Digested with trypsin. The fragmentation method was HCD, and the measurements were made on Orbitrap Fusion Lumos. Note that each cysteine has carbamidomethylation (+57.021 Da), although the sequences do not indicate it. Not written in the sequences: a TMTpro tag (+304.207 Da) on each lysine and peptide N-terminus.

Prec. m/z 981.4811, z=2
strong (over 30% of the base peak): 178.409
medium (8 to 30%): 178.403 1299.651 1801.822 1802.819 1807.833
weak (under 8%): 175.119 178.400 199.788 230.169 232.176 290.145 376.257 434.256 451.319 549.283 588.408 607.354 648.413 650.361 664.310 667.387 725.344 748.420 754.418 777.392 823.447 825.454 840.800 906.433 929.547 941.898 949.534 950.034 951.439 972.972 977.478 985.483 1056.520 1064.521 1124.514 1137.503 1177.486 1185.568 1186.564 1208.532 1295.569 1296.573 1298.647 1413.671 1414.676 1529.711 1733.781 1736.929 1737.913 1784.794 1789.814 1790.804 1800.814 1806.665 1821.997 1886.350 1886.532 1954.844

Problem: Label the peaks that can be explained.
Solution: {"y1+": 175.119, "y7+": 667.387, "y8+": 754.418, "y9+": 825.454, "y10+": 985.483, "y11+": 1056.520, "y12+": 1185.568, "y13+": 1298.647, "y14+": 1413.671, "b1+": 434.256, "b2+": 549.283, "b3+": 664.310, "b4+": 777.392, "b5+": 906.433, "b6+": 977.478, "b7+": 1137.503, "b8+": 1208.532, "b9+": 1295.569, "y7-NH3+": 650.361, "parent-NH3++": 972.972, "y12+ M+1": 1186.564}

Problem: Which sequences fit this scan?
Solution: EDDLEACASPPALGGR
Chance of being right: 99%
Other candidates: n/a

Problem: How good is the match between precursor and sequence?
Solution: Calculated m/z 981.4815 implies an error of -0.4 ppm.

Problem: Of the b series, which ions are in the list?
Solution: b1, b2, b3, b4, b5, b6, b7, b8 and b9.

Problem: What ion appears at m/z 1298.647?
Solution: Identity of m/z 1298.647: y13+ - the last 13 residues (LEACASPPALGGR), charge 1+.